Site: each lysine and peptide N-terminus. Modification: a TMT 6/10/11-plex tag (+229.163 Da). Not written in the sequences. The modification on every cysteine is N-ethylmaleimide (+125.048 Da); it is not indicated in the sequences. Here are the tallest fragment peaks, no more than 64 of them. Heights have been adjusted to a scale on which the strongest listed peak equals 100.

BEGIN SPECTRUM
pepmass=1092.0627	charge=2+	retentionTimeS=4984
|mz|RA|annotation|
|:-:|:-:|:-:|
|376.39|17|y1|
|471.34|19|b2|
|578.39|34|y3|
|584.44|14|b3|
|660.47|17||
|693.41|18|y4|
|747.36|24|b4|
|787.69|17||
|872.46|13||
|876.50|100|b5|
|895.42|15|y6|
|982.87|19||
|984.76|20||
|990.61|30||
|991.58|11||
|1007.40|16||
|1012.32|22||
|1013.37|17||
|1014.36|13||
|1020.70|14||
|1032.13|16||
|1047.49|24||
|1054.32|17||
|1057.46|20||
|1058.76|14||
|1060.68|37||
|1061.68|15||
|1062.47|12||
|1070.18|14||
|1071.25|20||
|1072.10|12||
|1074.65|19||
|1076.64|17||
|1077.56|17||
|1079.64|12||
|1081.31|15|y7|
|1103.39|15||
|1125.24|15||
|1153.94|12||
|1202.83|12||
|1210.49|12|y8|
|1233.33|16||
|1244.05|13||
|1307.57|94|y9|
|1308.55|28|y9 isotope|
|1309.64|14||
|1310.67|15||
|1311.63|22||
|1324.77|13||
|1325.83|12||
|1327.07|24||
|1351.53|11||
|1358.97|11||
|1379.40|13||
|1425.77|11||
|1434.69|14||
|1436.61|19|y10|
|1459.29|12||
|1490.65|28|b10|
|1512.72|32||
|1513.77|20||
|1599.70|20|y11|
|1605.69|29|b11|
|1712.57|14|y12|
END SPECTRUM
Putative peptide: LQLYEPEWSDDMAK
Probability correct: 99%
Modifications: only the fixed ones; Calculated mass: 2182.1022 Da; Bonds covered: 10 of 13; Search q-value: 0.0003; From protein: Neuron navigator 1 (Nav1, Q8CH77); Species: Mus musculus; Measured neutral mass: 2182.111 Da

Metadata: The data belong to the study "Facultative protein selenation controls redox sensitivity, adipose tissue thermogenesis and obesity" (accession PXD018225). Source organism: Mus musculus. Proteolysis was carried out with trypsin. Fragmentation by CID; spectra measured on LTQ Orbitrap Velos. The fragment scans are low resolution (about ±0.5 m/z).